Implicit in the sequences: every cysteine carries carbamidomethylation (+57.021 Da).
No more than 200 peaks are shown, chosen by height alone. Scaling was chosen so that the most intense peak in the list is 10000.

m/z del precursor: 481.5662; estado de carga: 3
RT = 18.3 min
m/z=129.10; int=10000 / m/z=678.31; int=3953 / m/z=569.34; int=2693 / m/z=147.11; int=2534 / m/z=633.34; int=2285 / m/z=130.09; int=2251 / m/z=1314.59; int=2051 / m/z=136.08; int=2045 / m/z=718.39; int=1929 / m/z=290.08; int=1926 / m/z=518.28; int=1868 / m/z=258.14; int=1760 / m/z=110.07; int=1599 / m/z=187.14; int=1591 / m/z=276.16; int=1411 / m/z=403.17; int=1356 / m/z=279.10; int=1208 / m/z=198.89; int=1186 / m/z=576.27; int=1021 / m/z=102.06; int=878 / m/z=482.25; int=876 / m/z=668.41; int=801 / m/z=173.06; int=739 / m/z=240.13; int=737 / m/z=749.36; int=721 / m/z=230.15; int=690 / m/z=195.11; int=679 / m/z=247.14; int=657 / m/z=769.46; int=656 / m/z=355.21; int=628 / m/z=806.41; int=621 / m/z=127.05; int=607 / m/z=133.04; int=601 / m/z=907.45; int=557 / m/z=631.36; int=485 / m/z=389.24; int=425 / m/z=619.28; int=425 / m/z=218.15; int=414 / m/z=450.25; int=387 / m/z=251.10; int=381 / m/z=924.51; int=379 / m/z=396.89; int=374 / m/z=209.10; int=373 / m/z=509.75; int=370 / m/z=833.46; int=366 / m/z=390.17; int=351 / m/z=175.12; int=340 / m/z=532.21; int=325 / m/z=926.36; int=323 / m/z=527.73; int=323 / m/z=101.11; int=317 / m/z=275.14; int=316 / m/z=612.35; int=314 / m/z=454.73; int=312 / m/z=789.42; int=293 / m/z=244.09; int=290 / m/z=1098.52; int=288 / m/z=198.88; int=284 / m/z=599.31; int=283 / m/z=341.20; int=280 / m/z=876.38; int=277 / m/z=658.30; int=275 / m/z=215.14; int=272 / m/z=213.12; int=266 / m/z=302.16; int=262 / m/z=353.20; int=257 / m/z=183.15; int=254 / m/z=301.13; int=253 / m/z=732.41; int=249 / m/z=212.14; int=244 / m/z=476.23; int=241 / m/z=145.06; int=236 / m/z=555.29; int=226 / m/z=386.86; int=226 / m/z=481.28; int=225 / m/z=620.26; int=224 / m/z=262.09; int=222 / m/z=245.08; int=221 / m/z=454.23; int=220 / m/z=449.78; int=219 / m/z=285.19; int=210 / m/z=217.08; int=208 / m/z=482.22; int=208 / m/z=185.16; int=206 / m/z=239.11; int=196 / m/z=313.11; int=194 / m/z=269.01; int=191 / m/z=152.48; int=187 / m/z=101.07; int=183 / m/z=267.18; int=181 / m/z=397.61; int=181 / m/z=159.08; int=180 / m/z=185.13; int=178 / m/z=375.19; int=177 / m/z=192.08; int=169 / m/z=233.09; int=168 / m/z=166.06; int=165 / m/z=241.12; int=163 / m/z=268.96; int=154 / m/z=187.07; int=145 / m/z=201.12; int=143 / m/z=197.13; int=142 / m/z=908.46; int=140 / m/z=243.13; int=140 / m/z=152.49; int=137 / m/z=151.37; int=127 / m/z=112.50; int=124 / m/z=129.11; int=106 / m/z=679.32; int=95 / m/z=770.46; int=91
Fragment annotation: y(1) at 147.11; y(2) at 276.16; y(3) at 389.24; y(4) at 518.28; y(5) at 678.31; y(6) at 806.41; y(7) at 907.45; y(7) 2+ at 454.23; y(9) 2+ at 576.27; y(10) at 1314.59; b(8) 2+ at 527.73; y(1)-H2O at 129.10; y(1)-NH3 at 130.09; y(2)-H2O at 258.14; y(8)-H2O 2+ at 509.75; b(2)-NH3 at 275.14; b(3)-NH3 at 390.17; b(5)-H2O at 619.28; a(1) at 101.11; int CEI at 403.17; int CEIE at 532.21; imm E at 102.06; imm C(cam) at 133.04; imm Y at 136.08; y(5) M+1 at 679.32; y(7) M+1 at 908.46
Peptide call: KYDETKCEIEK, very strong
Elemental formula: C61H99N15O23S; Monoisotopic mass: 1441.6759 Da; From protein: Lipoprotein (FUT82_09020, A0A0B7GX95); Location: 75-85
Apparently also in the isolation window: GDASIYHAK/2 at m/z 481.24, with b(2) at 173.06; y(2) at 218.15; b(3) at 244.09; y(3) at 355.21; y(5) at 631.36; y(6) at 718.39; y(7) at 789.42

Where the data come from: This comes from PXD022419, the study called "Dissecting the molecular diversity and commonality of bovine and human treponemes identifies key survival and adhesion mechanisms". Peptides were generated by digestion with trypsin. Mass spectrometer used: Q Exactive.